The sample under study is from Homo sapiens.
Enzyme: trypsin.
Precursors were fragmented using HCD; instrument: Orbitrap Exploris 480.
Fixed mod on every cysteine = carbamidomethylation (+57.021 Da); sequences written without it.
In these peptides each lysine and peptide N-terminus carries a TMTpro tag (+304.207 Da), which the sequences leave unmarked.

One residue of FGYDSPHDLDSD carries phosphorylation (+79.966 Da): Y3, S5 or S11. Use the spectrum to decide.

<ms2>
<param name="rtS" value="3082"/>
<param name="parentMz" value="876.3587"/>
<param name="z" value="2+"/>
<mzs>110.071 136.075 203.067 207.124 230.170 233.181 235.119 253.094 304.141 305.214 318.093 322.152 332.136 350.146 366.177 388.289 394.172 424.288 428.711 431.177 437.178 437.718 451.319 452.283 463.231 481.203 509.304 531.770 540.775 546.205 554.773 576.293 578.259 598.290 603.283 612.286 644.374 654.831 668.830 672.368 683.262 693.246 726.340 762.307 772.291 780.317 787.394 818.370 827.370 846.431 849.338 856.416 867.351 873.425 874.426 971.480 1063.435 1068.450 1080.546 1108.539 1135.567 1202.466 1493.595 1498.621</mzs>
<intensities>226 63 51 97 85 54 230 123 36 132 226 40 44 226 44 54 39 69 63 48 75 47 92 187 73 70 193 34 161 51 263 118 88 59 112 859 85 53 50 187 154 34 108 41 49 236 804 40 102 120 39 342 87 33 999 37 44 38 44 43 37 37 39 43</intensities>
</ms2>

Modification at S11 explains b7²⁺ at 554.773, b8²⁺ at 612.286 and b5 at 874.426; modification at S5 does not. Ion evidence (b8²⁺ at 612.286, b4 at 787.394 and b5 at 874.426) fits S11, not Y3. S11 is the modified position, so the peptide reads FGYDSPHDLDS(+79.97)D.

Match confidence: near certain, 99%
Explained peaks:
  110.071 immonium H
  136.075 immonium Y
  203.067 y2-H3PO4
  207.124 internal-PH-CO
  235.119 internal-PH
  253.094 internal-HD
  304.141 internal-SPH-H2O
  305.214 intact tag
  318.093 y3-H3PO4
  322.152 internal-SPH
  350.146 internal-PHD
  366.177 internal-HDL
  424.288 a1
  431.177 y4-H3PO4
  437.178 internal-DSPH
  452.283 b1
  463.231 internal-PHDL
  481.203 internal-HDLD
  509.304 b2
  546.205 y5-H3PO4
  554.773 b7²⁺
  578.259 internal-PHDLD
  603.283 b8-H2O²⁺
  612.286 b8²⁺
  644.374 a3
  668.830 b9²⁺
  672.368 b3
  683.262 y6-H3PO4
  726.340 b10²⁺
  780.317 y7-H3PO4
  787.394 b4
  827.370 p-H3PO4²⁺
  846.431 a5
  856.416 b5-H2O
  867.351 p-H2O²⁺
  874.426 b5
  971.480 b6
  1080.546 a7
  1108.539 b7
  1202.466 y11-H3PO4